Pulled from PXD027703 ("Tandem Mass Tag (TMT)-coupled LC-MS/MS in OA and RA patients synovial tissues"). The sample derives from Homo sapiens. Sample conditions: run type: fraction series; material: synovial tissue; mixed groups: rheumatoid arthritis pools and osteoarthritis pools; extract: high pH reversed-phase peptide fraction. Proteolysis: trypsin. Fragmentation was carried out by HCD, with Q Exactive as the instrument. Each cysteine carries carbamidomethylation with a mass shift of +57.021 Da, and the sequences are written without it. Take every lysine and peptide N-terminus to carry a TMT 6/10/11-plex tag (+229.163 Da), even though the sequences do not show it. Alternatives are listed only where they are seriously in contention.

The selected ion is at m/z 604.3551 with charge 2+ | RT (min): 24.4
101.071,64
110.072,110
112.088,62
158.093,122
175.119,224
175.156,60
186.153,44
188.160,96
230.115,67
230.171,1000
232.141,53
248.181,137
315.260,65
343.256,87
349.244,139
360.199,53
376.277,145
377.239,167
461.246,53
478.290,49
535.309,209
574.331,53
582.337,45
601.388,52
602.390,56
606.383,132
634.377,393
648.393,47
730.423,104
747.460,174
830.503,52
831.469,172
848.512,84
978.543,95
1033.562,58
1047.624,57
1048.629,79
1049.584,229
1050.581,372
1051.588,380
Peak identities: 175.12 (y1), 232.14 (y2), 360.20 (y3), 461.25 (y4), 574.33 (y5), 730.42 (y7), 831.47 (y8), 377.24 (b1), 478.29 (b2), 535.31 (b3), 634.38 (b4), 747.46 (b5), 848.51 (b6), 158.09 (y1-NH3), 830.50 (b6-H2O), 349.24 (a1), 606.38 (a4), 101.07 (imm(Q)), 112.09 (imm(R-NH3)), 230.17 (intact tag)
Putative peptide: FTGVITQGR
ID confidence: 0.99
Runners-up: n/a
Modifications: only the fixed ones | Molecular formula: C51[13C]4H91N14[15N]O15 | Theoretical neutral mass: 1206.6924 Da | Backbone bonds with an ion: 8 of 8 | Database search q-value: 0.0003